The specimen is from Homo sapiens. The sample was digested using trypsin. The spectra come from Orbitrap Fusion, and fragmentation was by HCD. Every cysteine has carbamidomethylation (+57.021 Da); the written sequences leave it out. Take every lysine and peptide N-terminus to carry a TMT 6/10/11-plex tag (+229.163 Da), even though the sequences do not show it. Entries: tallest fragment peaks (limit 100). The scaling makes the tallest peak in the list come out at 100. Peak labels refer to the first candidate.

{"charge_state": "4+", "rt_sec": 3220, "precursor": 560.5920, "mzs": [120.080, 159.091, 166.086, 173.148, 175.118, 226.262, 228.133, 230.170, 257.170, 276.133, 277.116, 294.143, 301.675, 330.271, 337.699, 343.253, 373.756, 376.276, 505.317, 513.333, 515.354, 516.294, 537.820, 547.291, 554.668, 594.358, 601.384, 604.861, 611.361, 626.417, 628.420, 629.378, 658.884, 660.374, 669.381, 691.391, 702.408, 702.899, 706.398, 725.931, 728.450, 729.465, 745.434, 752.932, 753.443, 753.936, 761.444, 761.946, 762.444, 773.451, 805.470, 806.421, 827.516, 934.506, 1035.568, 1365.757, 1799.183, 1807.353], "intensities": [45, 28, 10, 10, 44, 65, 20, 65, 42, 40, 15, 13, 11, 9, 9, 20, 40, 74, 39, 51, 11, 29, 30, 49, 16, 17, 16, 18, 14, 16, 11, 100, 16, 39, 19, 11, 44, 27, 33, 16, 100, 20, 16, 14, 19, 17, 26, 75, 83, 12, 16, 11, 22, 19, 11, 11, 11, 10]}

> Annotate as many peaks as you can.
230.17 -> tag ion, 257.17 -> y2++, 376.28 -> y1, 513.33 -> y2, 537.82 -> b5++, 594.36 -> b6++, 626.42 -> y3, 658.88 -> b7++, 702.41 -> b8++

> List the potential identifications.
  CLVDKLESLPLHK: 0.98